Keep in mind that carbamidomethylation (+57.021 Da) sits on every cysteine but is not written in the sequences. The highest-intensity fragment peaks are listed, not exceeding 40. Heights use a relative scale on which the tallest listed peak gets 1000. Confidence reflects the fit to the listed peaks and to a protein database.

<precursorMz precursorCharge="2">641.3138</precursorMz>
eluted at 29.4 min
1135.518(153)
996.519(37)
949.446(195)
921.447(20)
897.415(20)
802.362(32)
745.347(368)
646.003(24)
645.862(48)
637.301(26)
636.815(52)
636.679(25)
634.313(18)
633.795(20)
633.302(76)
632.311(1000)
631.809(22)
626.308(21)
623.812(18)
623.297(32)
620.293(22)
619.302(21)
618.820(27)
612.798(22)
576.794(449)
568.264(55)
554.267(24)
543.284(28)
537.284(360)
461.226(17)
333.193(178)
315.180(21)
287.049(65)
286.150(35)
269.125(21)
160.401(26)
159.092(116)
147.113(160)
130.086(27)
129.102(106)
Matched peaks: 129.102 (y1-H2O) | 130.086 (y1-NH3) | 147.113 (y1) | 159.092 (imm(W)) | 269.125 (b2-NH3) | 286.150 (b2) | 315.180 (y2-H2O) | 333.193 (y2) | 537.284 (y4) | 543.284 (b5) | 568.264 (b10(2+)) | 576.794 (y10(2+)) | 632.311 (prec-H2O(2+)) | 745.347 (b7) | 802.362 (b8) | 897.415 (y8) | 921.447 (a9) | 949.446 (b9) | 1135.518 (b10)
Best candidate: ERVSASDGFWK
Estimated probability: 0.99
Mods: none; Calculated mass: 1280.6149 Da; Precursor error: -1.5 ppm; Measured neutral mass: 1280.613 Da

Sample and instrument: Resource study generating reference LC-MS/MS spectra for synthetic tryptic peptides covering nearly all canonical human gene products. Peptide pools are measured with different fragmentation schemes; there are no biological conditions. Conditions of this sample: run type: standard. Fragmented by HCD. Sample: chemically synthesised peptides.